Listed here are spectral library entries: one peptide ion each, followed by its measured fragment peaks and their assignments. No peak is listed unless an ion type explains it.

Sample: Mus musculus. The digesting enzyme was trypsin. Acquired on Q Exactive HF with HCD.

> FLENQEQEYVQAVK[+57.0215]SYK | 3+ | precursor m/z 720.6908
120.081  999 "F immonium"
233.165  614 "a2"
136.076  408 "Y immonium"
582.325  308 "y4"
752.431  265 "y6"
880.489  209 "y7"
261.160  207 "b2"
863.463  192 "y7-NH3"
979.557  183 "y8"
397.208  164 "y3"
681.393  152 "y5"
226.082  147 "internal-EN-H2O"
129.102  140 "y1-H2O"
147.113  133 "y1"
1142.621  124 "y9"
243.109  115 "internal-NQ"
130.086  113 "y1-NH3"
258.108  109 "internal-QE"
240.098  102 "internal-QE-H2O"
490.287  74 "y8^2"
299.171  74 "internal-VQA"
354.141  70 "internal-ENQ-H2O"
244.093  67 "internal-EN"
372.152  56 "internal-ENQ"
862.478  54 "y7-H2O"
243.134  52 "internal-LE"
1001.423  50 "b8-NH3"
1271.661  49 "y10"
632.305  44 "b5"
310.176  44 "y2"
Conf.: 90%

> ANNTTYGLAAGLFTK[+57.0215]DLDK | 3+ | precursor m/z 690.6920
923.486  999 "y7"
186.088  842 "b2"
776.416  812 "y6"
1093.591  752 "y9"
120.081  738 "F immonium"
136.076  692 "Y immonium"
1164.628  604 "y10"
169.061  596 "b2-NH3"
1235.666  509 "y11"
242.150  492 "internal-GLA"
237.124  472 "internal-TY-CO"
143.118  456 "internal-GL-CO"
322.140  448 "internal-TYG"
675.369  444 "y5"
490.251  404 "y4"
129.103  366 "y1-H2O"
262.140  344 "y2"
147.113  337 "y1"
171.113  331 "internal-GL"
130.087  326 "y1-NH3"
216.098  315 "internal-NT"
221.092  267 "internal-YG"
334.176  257 "internal-YGL"
549.268  245 "internal-FTK[+57.0215]D"
265.119  235 "internal-TY"
375.224  234 "y3"
1036.573  229 "y8"
283.104  215 "b3-NH3"
313.187  212 "internal-GLAA"
529.263  203 "internal-K[+57.0215]DLD"
200.103  198 "internal-AAG"
402.199  170 "internal-TK[+57.0215]D"
229.094  168 "internal-NN"
143.082  168 "internal-AA"
304.130  154 "internal-TYG-H2O"
188.103  138 "internal-NT-CO"
300.130  136 "b3"
198.088  131 "internal-NT-H2O"
905.474  131 "y7-H2O"
Conf.: 90%

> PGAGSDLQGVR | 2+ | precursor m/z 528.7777
959.492  999 "y10"
155.082  560 "b2"
572.353  485 "y5"
175.119  403 "y1"
831.433  401 "y8"
902.473  357 "y9"
127.087  209 "a2"
226.119  192 "b3"
201.124  139 "internal-DL-CO"
687.380  119 "y6"
774.414  106 "y7"
459.268  104 "y4"
158.093  104 "y1-NH3"
331.209  100 "y3"
229.119  63 "internal-DL"
129.066  52 "internal-GA"
942.471  52 "y10-NH3"
283.140  48 "b4"
941.480  44 "y10-H2O"
485.200  39 "b6"
442.242  38 "y4-NH3"
Conf.: 99%